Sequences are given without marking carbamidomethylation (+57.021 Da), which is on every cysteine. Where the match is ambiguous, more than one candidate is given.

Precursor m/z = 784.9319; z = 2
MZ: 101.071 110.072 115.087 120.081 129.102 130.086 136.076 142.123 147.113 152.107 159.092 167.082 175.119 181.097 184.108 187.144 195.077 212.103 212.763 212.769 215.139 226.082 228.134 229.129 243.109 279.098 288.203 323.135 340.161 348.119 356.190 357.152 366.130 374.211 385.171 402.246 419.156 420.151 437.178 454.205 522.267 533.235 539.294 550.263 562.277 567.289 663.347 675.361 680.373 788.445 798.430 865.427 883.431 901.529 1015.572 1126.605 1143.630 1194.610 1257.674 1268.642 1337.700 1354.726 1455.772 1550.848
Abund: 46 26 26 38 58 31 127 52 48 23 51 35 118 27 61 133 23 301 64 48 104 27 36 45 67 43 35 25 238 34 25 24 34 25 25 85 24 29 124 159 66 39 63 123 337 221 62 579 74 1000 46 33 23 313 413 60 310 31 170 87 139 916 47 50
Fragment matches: {"imm. Q": 101.071, "y1": 175.119, "internal PN-CO": 184.108, "a2": 187.144, "internal PN": 212.103, "b2": 215.139, "internal NI": 228.134, "internal NQ": 243.109, "y2": 288.203, "internal PNQ": 340.161, "internal QNI": 356.190, "internal NQN": 357.152, "y3": 402.246, "internal PNQN": 454.205, "y4": 562.277, "internal PNQNI": 567.289, "y5": 675.361, "internal PNQNII": 680.373, "y6": 788.445, "y7": 901.529, "y8": 1015.572, "y9-NH3": 1126.605, "y9": 1143.630, "y10": 1257.674, "y11-NH3": 1337.700, "y11": 1354.726, "y12": 1455.772}
Proposed peptide: LTPNQNIILCNIR (prob. 99%)
Modified residues: only the fixed ones | Formula: C67H117N21O20S | Error: -0.8 ppm | Bonds covered: 12 of 12 | Neutral mass: 1567.849 Da | Order taken from the database: none

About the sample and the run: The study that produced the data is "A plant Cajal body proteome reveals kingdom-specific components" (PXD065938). The analysed material came from Nicotiana benthamiana. Conditions of this sample: material: leaf; extract: streptavidin-enriched biotinylated proteins; treatment: biotin labelling; method: Q Exactive HF, top7; pooled peak list. Proteins were digested with trypsin. Multiply charged fragments may be listed at their singly charged m/z, since the data were charge-deconvoluted.